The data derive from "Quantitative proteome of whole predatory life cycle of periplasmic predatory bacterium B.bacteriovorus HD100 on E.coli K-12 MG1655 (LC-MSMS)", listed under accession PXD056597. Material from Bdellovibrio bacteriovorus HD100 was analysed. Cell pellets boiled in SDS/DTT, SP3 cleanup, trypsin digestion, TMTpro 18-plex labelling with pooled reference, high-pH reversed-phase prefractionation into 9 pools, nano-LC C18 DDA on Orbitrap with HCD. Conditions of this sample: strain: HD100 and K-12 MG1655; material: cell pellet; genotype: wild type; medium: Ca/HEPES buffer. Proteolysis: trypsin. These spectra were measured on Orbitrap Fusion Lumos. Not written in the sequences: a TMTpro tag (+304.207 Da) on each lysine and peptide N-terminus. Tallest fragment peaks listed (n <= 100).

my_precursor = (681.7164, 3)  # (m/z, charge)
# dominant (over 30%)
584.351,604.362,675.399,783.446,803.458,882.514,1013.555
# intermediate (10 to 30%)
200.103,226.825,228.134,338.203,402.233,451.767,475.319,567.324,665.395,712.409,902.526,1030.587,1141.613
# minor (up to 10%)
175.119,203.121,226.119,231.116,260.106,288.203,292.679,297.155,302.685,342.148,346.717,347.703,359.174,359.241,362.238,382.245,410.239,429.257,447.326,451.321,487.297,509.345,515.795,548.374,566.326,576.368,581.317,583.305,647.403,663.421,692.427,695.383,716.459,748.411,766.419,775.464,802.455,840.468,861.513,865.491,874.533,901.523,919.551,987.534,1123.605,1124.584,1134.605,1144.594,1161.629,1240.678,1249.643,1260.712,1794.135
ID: GLEAQVQMVAQPGAALR (near certain, 99%)
Molecular formula: C82[13C]7H152N24[15N]2O26S | Precursor error: +0.3 ppm | Backbone bonds with an ion: 15 of 16 | Residues the ladder does not order: G13-A14
Annotated peaks:
mz,ion
803.458,b5
584.351,y6
604.362,b3
783.446,y8
1013.555,y10
675.399,b4
882.514,y9
902.526,b6
1141.613,y11
712.409,y7
475.319,b2
200.103,internal-AQ
1030.587,b7
228.134,internal-QV
567.324,y6-NH3
775.464,a5
1124.584,y11-NH3
175.119,y1
297.155,internal-AQP
695.383,y7-NH3
487.297,y5
1240.678,y12
359.174,internal-VQM
288.203,y2
410.239,internal-PGAAL
292.679,y6^2
647.403,a4
362.238,b1
576.368,a3
766.419,y8-NH3
203.121,internal-MV-CO
1161.629,b8
447.326,a2
226.119,internal-QP
359.241,y3
260.106,internal-QM
874.533,a6
231.116,internal-MV
865.491,y9-NH3
1144.594,b8-NH3